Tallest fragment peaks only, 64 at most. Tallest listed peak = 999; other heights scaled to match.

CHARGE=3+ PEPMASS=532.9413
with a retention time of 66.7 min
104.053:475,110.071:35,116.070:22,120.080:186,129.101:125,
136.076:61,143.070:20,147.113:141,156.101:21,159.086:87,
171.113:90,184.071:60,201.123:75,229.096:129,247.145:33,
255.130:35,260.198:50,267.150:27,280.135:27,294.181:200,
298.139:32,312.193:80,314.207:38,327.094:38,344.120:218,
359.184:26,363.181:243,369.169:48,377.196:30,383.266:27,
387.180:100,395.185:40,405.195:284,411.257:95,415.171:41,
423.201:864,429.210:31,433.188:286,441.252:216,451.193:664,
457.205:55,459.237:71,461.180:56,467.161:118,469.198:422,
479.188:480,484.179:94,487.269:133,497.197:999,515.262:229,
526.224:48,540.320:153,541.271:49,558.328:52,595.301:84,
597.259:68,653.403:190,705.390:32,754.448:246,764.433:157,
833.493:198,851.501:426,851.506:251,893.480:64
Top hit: NNDISAMPTLVFFK
Est. probability: 0.99
Modified residues: none
Chemical formula: C73H113N17O21S
Calculated monoisotopic mass: 1595.8018 Da
Ions assigned: 147.113 (y1+), 294.181 (y2+), 441.252 (y3+), 540.320 (y4+), 653.403 (y5+), 754.448 (y6+), 851.501 (y7+), 229.096 (b2+), 344.120 (b3+), 457.205 (b4+), 129.101 (y1-H2O+), 833.493 (y7-H2O+), 327.094 (b3-NH3+), 526.224 (b5-H2O+), 597.259 (b6-H2O+), 429.210 (a4+), 312.193 (internal-PTL), 314.207 (internal-TLV), 411.257 (internal-PTLV), 558.328 (internal-PTLVF), 104.053 (imm(M)), 120.080 (imm(F))

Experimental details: The enzyme used for digestion was trypsin.